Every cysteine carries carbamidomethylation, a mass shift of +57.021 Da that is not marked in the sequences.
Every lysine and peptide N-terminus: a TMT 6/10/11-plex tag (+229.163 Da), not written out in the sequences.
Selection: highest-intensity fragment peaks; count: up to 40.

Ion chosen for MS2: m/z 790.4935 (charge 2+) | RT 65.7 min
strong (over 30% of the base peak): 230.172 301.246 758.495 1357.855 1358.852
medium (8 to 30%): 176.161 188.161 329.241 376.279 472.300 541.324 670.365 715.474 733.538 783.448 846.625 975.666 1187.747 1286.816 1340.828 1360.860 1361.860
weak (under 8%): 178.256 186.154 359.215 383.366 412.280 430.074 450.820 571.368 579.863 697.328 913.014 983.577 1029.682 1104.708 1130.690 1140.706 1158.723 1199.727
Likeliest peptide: VM(ox)EELKK [secure, 99%]
Molecular formula: C62[13C]12H129N12[15N]3O19S; Monoisotopic mass: 1578.9624 Da; Error: +6.4 ppm; Bonds covered: 6 of 6; Organism: Desulfitobacterium hafniense; Precursor neutral mass: 1578.972 Da
Explained peaks: 230.172: cleaved tag; 758.495: precursor-CH4SO++; 301.246: a1; 1187.747: y6-CH4SO; 376.279: y1; 329.241: b1; 670.365: b4-CH4SO; 541.324: b3-CH4SO; 733.538: y2; 846.625: y3; 975.666: y4; 783.448: b5-CH4SO; 1104.708: y5; 412.280: b2-CH4SO; 1140.706: b6-CH4SO

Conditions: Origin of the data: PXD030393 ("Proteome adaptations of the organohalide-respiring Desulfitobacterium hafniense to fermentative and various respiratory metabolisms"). Taxon: Desulfitobacterium hafniense DCB-2. Recorded for this sample: strain: DCB-2; material: cells; extract: OFF-Gel peptide fraction; fraction: 07. Digest: trypsin. For these measurements the instrument was Orbitrap Fusion Lumos and fragmentation was done by HCD.